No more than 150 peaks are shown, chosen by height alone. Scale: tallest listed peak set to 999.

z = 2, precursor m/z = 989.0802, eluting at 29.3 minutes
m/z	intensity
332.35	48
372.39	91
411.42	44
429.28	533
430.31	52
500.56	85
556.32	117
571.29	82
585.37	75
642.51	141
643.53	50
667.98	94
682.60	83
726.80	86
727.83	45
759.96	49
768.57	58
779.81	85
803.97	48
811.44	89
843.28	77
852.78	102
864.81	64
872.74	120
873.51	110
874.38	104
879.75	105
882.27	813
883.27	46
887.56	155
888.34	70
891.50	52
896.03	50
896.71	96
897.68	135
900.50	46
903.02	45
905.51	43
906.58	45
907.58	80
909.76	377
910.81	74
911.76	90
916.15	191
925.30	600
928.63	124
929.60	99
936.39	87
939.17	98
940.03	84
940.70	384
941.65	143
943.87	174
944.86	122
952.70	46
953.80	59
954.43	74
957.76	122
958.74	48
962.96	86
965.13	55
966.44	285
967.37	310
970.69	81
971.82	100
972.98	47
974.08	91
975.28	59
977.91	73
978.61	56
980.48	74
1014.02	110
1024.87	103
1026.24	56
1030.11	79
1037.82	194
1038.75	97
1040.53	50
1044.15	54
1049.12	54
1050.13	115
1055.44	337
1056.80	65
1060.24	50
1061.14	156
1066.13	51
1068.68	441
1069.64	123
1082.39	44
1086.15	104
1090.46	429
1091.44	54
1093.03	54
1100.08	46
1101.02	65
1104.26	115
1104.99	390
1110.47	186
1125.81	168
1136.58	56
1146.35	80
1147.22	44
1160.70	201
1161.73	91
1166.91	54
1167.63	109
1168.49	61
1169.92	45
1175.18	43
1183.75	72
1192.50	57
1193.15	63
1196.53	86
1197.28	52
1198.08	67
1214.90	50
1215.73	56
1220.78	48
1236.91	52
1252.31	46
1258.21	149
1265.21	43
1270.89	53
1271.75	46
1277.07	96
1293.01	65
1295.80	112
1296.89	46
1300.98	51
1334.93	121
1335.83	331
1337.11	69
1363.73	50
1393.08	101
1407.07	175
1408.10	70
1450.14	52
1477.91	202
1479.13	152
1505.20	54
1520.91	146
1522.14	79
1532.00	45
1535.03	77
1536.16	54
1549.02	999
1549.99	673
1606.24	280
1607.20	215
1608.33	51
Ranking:
* TIPITREEKPAVAAAPK(cam)K (leaning)
* TIPITREEKPAVAAAPKK(cam) (doubtful)
Annotation (top candidate): y2 (332.35), y3 (429.28), y4 (500.56), y5 (571.29), y6 (642.51), y9 (909.76), y10 (1037.82), y11 (1166.91), y12 (1295.80), y13 2+ (726.80), y16 2+ (882.27), b6 (682.60), b7 (811.44), b8 (940.70), b9 (1068.68), b11 (1236.91), b12 (1335.83), b13 (1407.07), b14 (1477.91), b15 (1549.02), y3-H2O (411.42), y14-H2O (1535.03), b15-NH3 (1532.00), y3 isotope (430.31), y6 isotope (643.53), y9 isotope (910.81), b8 isotope (941.65), y10 isotope (1038.75), b9 isotope (1069.64), y12 isotope (1296.89), b13 isotope (1408.10), y14-H2O isotope (1536.16), b15 isotope (1549.99)

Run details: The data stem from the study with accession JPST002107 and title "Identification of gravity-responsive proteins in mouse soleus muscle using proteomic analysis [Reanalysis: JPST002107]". The sample was obtained from Mus musculus. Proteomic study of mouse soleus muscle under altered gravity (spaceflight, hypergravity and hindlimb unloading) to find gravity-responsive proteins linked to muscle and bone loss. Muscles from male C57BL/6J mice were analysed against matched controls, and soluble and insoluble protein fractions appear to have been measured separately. The proteins had been digested by trypsin. MS instrument: LTQ Orbitrap Elite | fragmentation: CID. Expect fragment mass errors of up to 0.5 m/z.